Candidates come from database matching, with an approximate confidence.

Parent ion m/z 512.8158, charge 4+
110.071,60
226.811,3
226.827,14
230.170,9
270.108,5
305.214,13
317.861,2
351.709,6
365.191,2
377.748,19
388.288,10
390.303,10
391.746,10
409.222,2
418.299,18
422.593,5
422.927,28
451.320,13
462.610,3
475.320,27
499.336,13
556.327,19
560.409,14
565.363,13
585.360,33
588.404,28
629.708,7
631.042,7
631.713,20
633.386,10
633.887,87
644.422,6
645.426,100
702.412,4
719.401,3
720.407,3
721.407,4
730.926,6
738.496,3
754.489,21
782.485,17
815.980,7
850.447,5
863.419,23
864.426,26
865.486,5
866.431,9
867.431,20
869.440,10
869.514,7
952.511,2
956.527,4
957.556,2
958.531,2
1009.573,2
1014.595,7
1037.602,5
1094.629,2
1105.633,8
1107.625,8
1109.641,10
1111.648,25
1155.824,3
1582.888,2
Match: [TMTpro]-IGIGHPGDK[TMTpro]NK[TMTpro] (prob. 0.99)
Formula: C73[13C]21H157N19[15N]6O24; Precursor error: -0.9 ppm; Share of listed intensity explained: 61%; Cleavages seen: 9 of 10; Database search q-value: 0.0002; Neutral mass: 2047.234 Da; Order not fixed by the main ion series: G7-D8
What each peak is: 110.07 imm H | 270.11 int. PGD | 305.21 intact tag | 365.19 int. GIGH | 390.30 a1+ | 391.75 b5++ | 418.30 b1+ | 422.93 y6+++ | 451.32 y1+ | 475.32 b2+ | 499.34 y3++ | 560.41 a3+ | 565.36 y2+ | 585.36 y5++ | 588.40 b3+ | 633.89 y6++ | 645.43 b4+ | 702.41 y7++ | 719.40 int. GDK[TMTpro]N | 730.93 y8++ | 754.49 a5+ | 782.49 b5+ | 815.98 y10++

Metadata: Proteins were cut into peptides with trypsin. These spectra were measured on Orbitrap Fusion Lumos.